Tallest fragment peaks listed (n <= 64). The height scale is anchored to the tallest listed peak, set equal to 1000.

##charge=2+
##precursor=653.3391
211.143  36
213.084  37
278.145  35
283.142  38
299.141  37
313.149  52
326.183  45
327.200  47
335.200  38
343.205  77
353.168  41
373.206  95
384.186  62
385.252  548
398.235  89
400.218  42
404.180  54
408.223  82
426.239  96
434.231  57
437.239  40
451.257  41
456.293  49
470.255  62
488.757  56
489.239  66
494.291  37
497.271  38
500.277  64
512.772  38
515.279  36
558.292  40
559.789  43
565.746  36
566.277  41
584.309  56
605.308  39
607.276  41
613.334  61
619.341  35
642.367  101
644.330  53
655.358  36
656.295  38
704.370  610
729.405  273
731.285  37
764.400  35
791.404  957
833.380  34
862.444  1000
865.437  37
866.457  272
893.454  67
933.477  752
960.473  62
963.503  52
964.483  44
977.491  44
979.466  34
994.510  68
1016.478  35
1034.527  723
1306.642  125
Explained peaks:
- 385.252: y3 +PLR
- 500.277: y4 +D
- 704.370: y6 +GF
- 791.404: y7 +S
- 862.444: y8 +A
- 933.477: y9 +A
- 1034.527: y10 +T
- 373.206: b4
- 515.279: b6 +AA
- 426.239: b5-H2O
- 497.271: b6-H2O
- 584.309: b7-H2O
- 644.330: precursor-H2O 2+
- 211.143: int PL
- 213.084: int DP
ID: GTITAASGFDPLR
Est. probability: 99%
Bond coverage: 7 of 12 | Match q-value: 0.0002 | Observed mass: 1304.664 Da

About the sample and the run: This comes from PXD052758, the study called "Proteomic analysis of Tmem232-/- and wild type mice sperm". The sample under study is from Mus musculus. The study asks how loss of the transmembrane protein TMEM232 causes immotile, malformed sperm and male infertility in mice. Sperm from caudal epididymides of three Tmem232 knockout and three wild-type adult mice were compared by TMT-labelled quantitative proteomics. Recorded for this sample: material: sperm from caudal epididymis; time: 8 weeks old; multiplexed genotypes: Tmem232 knockout and wild type. Digestion of the proteins employed trypsin. The instrument was timsTOF Pro. Fragment peaks have been charge-reduced to 1+ wherever their charge could be determined.